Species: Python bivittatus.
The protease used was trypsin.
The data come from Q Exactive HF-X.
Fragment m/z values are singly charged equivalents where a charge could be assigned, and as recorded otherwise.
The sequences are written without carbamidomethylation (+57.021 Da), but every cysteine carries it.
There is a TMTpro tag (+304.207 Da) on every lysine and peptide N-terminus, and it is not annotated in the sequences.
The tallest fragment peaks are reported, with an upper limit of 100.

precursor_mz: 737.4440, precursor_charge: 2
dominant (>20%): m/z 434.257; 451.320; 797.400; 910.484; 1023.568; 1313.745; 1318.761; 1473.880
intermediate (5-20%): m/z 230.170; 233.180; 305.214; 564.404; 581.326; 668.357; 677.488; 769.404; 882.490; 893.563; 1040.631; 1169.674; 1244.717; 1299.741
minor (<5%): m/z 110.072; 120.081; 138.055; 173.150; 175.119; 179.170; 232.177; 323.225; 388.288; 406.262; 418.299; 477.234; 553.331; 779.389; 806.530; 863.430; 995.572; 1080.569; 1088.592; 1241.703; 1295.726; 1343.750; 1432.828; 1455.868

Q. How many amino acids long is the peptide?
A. Length: 7 residues.

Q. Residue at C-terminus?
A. Lysine [K].

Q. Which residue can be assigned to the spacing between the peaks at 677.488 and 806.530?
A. A difference of 129.042 is observed; it matches glutamate (E), residue mass 129.043.

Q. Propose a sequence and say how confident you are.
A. EFSEIIK, probability 0.99

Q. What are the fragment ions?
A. 120.081: imm. F | 305.214: tag ion | 406.262: a1 | 434.257: b1 | 451.320: y1 | 477.234: int. FSEI | 553.331: a2 | 564.404: y2 | 581.326: b2 | 668.357: b3 | 677.488: y3 | 769.404: a4 | 779.389: b4-H2O | 797.400: b4 | 806.530: y4 | 882.490: a5 | 893.563: y5 | 910.484: b5 | 995.572: a6 | 1023.568: b6 | 1040.631: y6 | 1473.880: precursor

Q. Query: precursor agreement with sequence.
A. The error is -0.1 ppm, given a calculated m/z of 737.4441.

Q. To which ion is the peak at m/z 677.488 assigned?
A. That peak, m/z 677.488, is y3: the last 3 residues (IIK), charge 1+.

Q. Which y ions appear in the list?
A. y1, y2, y3, y4, y5 and y6.

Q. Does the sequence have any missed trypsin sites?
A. No.